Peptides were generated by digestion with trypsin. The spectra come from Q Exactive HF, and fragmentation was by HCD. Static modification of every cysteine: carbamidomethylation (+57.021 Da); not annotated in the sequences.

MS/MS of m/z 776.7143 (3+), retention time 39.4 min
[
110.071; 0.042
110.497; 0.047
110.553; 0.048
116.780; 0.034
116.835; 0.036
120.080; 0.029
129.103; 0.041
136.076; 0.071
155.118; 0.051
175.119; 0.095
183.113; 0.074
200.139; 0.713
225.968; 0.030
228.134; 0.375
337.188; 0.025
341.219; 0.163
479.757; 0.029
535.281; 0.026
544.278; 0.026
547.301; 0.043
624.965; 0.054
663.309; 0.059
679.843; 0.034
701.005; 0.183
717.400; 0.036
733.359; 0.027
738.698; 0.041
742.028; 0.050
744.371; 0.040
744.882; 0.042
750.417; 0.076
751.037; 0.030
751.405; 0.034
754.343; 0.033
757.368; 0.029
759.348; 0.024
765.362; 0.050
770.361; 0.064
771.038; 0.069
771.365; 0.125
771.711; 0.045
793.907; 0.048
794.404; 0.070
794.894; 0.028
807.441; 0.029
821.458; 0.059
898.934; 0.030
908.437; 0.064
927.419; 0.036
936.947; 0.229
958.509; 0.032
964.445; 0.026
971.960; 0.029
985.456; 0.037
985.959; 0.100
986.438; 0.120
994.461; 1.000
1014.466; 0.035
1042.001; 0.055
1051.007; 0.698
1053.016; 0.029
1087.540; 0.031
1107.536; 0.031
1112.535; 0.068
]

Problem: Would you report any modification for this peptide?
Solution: Yes: deamidation on N4.

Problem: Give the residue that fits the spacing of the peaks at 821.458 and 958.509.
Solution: The gap is 137.051, which matches histidine (H), residue mass 137.059.

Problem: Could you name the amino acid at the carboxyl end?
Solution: Arginine (R).

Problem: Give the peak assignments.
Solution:
y1 +R	175.119
y6	750.417
y7 +A	821.458
y8 +H	958.509
y8^2	479.757
y9 +E	1087.540
y9^2	544.278
y11^2 +RD	679.843
y12^2 +E	744.371
y13^2 +V	793.907
y15^2 +ND	908.437
y16^2 +G	936.947
y17^2 +N(+0.98)	994.461
y17^3	663.309
y18^2 +L	1051.007
y18^3	701.005
y19^2 +L	1107.536
y19^3	738.698
b2 +NL	228.134
b3 +L	341.219
b13^2	754.343
y9-18^2	535.281
y17-18^2	985.456
y17-17^2	985.959
y18-18^2	1042.001
a2	200.139
prec-17^3	771.038
immonium H	110.071
immonium F	120.080
prec-17^3 13C	771.365
y13^2 13C	794.404

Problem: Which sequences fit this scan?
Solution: NLLN(+0.98)GNDVERDEHASVFLER
Match confidence: 99%